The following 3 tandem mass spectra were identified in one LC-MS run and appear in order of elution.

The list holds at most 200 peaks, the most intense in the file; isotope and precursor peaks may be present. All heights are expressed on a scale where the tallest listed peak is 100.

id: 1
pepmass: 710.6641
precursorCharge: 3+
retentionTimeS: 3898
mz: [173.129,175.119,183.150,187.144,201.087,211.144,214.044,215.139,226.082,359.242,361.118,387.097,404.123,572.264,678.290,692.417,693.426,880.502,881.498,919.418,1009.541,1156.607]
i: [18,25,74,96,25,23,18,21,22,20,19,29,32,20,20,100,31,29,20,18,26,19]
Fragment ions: 692.42 is y6, 183.15 is internal PL-CO, 404.12 is b3, 693.43 is y6 isotope, 880.50 is y8, 387.10 is b3-NH3, 1009.54 is y9, 175.12 is y1, 201.09 is internal AE, 211.14 is internal PL, 226.08 is b2-H2O, 359.24 is y3, 881.50 is y8 isotope, 1156.61 is y10, 361.12 is internal C[+57.0215]AE
Interpretation: QDC[+57.0215]PLC[+57.0215]AEFESTPHVLAR (fairly high, 90%)
Mods: carbamidomethylation on C3 and carbamidomethylation on C6
Residues the ladder does not order: Q1-C3, P4-E8, S11-T12, P13-V15, L16-A17

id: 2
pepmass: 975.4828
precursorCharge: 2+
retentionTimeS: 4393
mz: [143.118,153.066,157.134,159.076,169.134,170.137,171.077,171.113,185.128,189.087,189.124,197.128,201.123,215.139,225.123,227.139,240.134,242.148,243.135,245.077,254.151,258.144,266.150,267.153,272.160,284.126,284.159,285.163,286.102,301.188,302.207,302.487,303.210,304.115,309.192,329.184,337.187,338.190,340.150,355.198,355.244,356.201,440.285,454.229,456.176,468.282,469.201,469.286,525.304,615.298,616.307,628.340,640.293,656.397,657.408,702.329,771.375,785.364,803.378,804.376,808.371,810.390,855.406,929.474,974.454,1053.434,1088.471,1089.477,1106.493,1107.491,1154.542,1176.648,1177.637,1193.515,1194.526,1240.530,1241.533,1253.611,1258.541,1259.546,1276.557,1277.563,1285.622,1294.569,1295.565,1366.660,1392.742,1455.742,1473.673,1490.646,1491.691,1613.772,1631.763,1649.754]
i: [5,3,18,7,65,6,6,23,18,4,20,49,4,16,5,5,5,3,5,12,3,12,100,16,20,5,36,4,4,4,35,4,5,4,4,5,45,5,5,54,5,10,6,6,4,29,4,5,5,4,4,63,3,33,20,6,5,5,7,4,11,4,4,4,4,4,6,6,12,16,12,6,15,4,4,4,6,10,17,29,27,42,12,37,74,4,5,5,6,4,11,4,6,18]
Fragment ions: 266.15 is internal PVS-H2O, 355.20 is internal PVSA, 1277.56 is b12-H2O isotope, 1294.57 is b12, 284.16 is internal PVS, 302.21 is y3, 656.40 is y7, 468.28 is internal PVSAI, 1276.56 is b12-H2O, 171.11 is y2-H2O, 272.16 is internal SAI, 189.12 is y2, 267.15 is internal PVS-H2O isotope, 1107.49 is b10 isotope, 215.14 is a2, 1106.49 is b10, 258.14 is internal VSA, 356.20 is internal PVSA isotope, 803.38 is b7, 1088.47 is b10-H2O, 702.33 is b6, 1089.48 is b10-H2O isotope, 1473.67 is b14-NH3, 340.15 is b3-H2O, 329.18 is internal SAIG, 240.13 is internal VSA-H2O, 243.14 is b2, 785.36 is b7-H2O, 469.29 is internal PVSAI isotope, 303.21 is y3 isotope, 525.30 is internal PVSAIG, 225.12 is b2-H2O, 804.38 is b7 isotope, 1194.53 is b11 isotope, 615.30 is b5, 1193.52 is b11, 304.12 is internal STD, 285.16 is internal PVS isotope, 286.10 is internal STD-H2O, 254.15 is internal SAI-H2O, 242.15 is internal AIG
Interpretation: ELDEKSTSTDSTPVSAIGL (high, 99%)
Mods: none
Residues the ladder does not order: E1-L2, D3-K5, S8-D10, P13-A16, G18-L19

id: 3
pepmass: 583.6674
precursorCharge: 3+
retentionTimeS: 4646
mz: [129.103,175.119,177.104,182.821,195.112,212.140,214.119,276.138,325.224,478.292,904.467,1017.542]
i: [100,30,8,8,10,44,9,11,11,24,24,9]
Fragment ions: 212.14 is b2-CH4SO, 175.12 is y1, 904.47 is y8-NH3, 478.29 is y3, 276.14 is b2, 325.22 is b3-CH4SO, 195.11 is b3++, 214.12 is internal AAA, 1017.54 is y9-NH3
Interpretation: KM[+15.9949]IAAALLGALSDRFR (fairly high, 90%)
Mods: oxidation on M2
Source protein: Large ribosomal subunit protein uL4 (rplD, A0A4Y4B138)
Residues the ladder does not order: K1-M2, A4-D13, R14-F15

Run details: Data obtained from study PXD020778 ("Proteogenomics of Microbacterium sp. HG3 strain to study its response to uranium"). Source organism: Microbacterium sp. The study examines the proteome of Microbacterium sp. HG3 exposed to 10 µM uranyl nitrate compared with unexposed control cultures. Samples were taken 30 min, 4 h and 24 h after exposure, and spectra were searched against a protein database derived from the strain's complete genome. Experimental condition: strain: HG3. The peptides come from proteins digested with trypsin. Spectrometer: Q Exactive HF.